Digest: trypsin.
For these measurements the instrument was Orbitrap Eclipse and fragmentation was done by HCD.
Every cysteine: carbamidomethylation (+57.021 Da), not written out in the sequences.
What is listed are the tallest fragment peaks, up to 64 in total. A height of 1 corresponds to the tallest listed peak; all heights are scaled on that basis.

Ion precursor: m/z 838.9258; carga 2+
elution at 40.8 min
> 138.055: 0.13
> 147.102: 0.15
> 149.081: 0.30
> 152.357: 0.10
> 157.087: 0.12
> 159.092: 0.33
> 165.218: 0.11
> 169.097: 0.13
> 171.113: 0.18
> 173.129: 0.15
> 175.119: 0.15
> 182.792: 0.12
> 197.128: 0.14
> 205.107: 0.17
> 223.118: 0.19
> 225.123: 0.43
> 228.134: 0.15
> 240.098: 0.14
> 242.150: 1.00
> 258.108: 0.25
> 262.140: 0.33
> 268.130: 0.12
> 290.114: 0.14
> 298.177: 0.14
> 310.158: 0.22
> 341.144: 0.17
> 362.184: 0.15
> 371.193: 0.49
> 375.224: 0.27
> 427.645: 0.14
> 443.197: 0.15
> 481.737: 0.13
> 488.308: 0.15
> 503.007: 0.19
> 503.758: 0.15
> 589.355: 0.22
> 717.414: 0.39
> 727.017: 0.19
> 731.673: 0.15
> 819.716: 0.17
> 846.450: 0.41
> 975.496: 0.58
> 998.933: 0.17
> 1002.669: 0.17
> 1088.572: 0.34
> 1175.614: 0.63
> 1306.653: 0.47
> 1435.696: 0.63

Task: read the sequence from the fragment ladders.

Precursor: m/z 838.9258; charge: 2+; neutral mass: 1675.837 Da.

Reading from the C-terminal end, the y series starts at water plus a proton (19.018):
y2 262.140: +243.122 = a gap (could be D + K, or R + S, in either order)
y3 375.224: +113.084 = L/I
y4 488.308: +113.084 = L/I
y5 589.355: +101.047 = T
y(n) 717.414: +128.059 = a gap (could be Q, or A + G, in either order)
y(n) 846.450: +129.036 = E
y(n) 975.496: +129.046 = E
y(n) 1088.572: +113.076 = L/I
y(n) 1175.614: +87.042 = S
y(n) 1306.653: +131.039 = M
y(n) 1435.696: +129.043 = E
Difference between MH+ and the last y ion: 241.15 = a gap (could be L/I + Q, in either order)

b ladder from the N-terminus, baseline proton = 1.007:
b2 242.150: +241.143 = a gap (could be L/I + Q, in either order)
b3 371.193: +129.043 = E

These steps get as far as <241.143>EMSLEE<128.059>TLL<243.122>, leaving the gaps open. L = Leu or Ile.

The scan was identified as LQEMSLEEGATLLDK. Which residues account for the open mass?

LQ accounts for the 241.143 gap (calc. 241.143).
GA accounts for the 128.059 gap (calc. 128.059).
DK accounts for the 243.122 gap (calc. 243.122).
Peptide mass: 1675.834 Da (calculated).

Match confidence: near certain
Ions assigned:
262.140  y(2)
375.224  y(3)
488.308  y(4)
589.355  y(5)
717.414  y(7)
846.450  y(8)
975.496  y(9)
1088.572  y(10)
1175.614  y(11)
1306.653  y(12)
1435.696  y(13)
242.150  b(2)
371.193  b(3)
225.123  b(2)-NH3
240.098  int. QE-H2O
258.108  int. QE